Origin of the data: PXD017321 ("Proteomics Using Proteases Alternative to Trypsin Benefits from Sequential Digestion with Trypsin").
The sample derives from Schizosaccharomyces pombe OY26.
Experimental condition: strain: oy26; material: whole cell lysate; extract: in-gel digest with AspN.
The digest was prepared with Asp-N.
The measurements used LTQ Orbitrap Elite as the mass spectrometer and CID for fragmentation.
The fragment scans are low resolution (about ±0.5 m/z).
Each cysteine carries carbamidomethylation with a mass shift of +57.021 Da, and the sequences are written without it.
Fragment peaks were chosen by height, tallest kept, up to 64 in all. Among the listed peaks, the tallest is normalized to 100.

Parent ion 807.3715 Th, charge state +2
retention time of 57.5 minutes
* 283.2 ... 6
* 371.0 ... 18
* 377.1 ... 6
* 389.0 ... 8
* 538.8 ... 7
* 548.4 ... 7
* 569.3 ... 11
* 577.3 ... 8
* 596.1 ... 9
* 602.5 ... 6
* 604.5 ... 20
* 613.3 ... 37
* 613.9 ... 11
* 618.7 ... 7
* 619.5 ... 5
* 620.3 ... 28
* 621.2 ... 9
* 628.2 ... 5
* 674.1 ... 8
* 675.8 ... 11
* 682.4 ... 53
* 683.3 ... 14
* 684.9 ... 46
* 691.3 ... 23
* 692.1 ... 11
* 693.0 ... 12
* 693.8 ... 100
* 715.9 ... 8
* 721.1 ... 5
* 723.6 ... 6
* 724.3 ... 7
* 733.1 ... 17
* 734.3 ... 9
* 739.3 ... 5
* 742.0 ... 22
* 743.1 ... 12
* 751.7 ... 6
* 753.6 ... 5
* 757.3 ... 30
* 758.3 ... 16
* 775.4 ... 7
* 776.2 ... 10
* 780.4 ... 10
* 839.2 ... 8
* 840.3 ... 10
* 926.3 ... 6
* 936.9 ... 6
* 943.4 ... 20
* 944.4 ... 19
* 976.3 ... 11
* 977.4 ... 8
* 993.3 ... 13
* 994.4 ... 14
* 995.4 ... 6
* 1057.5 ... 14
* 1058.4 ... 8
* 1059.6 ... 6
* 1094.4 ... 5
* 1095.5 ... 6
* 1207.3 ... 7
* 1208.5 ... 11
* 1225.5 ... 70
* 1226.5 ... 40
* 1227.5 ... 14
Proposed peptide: EVCPANWHKGSDTI (very strong, 99%)
Matched intensity: 60%
Cleavages seen: 8 of 13
Precursor neutral mass: 1612.728 Da
Stretches of unproven order: E1-V2, P4-A5, K9-D12
Peaks accounted for: 620.3 = y6, 757.3 = y7, 943.4 = y8, 1057.5 = y9, 1225.5 = y11, 613.3 = y11²⁺, 693.8 = y12²⁺, 389.0 = b3, 994.4 = b8, 691.3 = b12²⁺, 742.0 = b13²⁺, 739.3 = y7-H2O, 926.3 = y8-NH3, 1208.5 = y11-NH3, 371.0 = b3-H2O, 839.2 = b7-H2O, 840.3 = b7-NH3, 976.3 = b8-H2O, 682.4 = b12-H2O²⁺, 1094.4 = a9, 621.2 = y6 13C, 758.3 = y7 13C, 977.4 = b8-H2O 13C, 995.4 = b8 13C, 1058.4 = y9 13C, 1226.5 = y11 13C